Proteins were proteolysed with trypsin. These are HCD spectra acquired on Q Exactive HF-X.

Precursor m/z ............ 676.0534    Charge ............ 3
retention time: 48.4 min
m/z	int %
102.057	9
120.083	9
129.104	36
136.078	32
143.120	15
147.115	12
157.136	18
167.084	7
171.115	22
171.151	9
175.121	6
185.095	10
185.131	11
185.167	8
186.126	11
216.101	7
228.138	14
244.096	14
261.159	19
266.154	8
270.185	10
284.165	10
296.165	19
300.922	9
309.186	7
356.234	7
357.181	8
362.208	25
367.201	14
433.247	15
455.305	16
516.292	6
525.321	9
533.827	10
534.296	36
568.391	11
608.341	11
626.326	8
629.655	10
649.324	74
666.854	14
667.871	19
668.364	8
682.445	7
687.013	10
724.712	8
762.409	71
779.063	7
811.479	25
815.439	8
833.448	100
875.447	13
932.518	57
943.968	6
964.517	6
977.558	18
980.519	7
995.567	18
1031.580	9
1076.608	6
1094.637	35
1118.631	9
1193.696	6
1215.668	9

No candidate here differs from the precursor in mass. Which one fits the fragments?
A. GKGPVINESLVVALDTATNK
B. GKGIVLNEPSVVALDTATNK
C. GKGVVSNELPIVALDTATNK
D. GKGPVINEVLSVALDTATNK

Candidate B: GKGIVLNEPSVVALDTATNK.

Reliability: 99%
Peak annotations:
* 147.115 = y1
* 261.159 = y2
* 362.208 = y3
* 433.247 = y4
* 534.296 = y5
* 649.324 = y6
* 762.409 = y7
* 833.448 = y8
* 932.518 = y9
* 1031.580 = y10
* 1118.631 = y11
* 1215.668 = y12
* 608.341 = y12++
* 186.126 = b2
* 356.234 = b4
* 455.305 = b5
* 568.391 = b6
* 811.479 = b8
* 995.567 = b10
* 1094.637 = b11
* 1193.696 = b12
* 129.104 = y1-H2O
* 815.439 = y8-H2O
* 977.558 = b10-H2O
* 143.120 = internal-GI-CO
* 157.136 = internal-AL-CO
* 167.084 = internal-PS-H2O
* 171.115 = internal-GI
* 185.095 = internal-PS
* 185.131 = internal-AL
* 216.101 = internal-TN
* 228.138 = internal-LN
* 244.096 = internal-NE
* 266.154 = internal-PSV-H2O
* 270.185 = internal-GIV
* 284.165 = internal-PSV
* 357.181 = internal-LNE
* 102.057 = imm. E